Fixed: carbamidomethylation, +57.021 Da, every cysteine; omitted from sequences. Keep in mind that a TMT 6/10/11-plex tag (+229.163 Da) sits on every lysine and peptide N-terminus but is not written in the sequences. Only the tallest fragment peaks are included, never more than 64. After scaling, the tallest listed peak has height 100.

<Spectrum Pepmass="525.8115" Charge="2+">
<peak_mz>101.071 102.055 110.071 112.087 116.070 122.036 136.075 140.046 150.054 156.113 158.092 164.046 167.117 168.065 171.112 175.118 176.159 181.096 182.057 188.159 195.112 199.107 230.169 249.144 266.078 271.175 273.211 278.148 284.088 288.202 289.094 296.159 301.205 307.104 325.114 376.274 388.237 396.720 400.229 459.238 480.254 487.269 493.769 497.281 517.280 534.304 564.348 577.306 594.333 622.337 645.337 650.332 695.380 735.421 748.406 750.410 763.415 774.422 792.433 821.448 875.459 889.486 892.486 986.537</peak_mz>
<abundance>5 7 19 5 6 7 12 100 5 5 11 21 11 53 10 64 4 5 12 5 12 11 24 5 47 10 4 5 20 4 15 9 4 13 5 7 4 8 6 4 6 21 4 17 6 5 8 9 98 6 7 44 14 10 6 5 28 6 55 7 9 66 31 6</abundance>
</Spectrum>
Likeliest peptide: AGEYIIR - strong, 95%
Modifications: only the fixed ones
Elemental formula: C45[13C]4H80N11[15N]O13
Calculated monoisotopic mass: 1049.6072 Da
Precursor error: +1.2 ppm
Intensity explained: 25%
Cleavages seen: 5 of 6
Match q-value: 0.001
From protein: Cyclic nucleotide-binding domain-containing protein (NEMVEDRAFT_v1g245882, A7SKJ9)
Position in protein: 919-925
Species: Nematostella vectensis
Precursor neutral mass: 1049.608 Da
Residues the ladder does not order: G2-E3
Identified fragments:
mz,ion
175.118,y1
650.332,b4
763.415,b5
230.169,intact tag
487.269,b3
136.075,immonium Y
158.092,y1-NH3
271.175,y2-NH3
735.421,a5
564.348,y4
102.055,immonium E
622.337,a4
112.087,immonium R-NH3
750.410,y6
301.205,b1
273.211,a1
288.202,y2

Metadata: Species of origin: Nematostella vectensis. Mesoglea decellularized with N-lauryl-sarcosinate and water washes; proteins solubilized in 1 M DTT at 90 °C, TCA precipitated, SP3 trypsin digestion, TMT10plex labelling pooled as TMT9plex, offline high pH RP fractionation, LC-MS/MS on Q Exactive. Recorded for this sample: material: decellularized mesoglea (extracellular matrix). Proteins were subjected to digestion with trypsin. The instrument in this experiment was Q Exactive.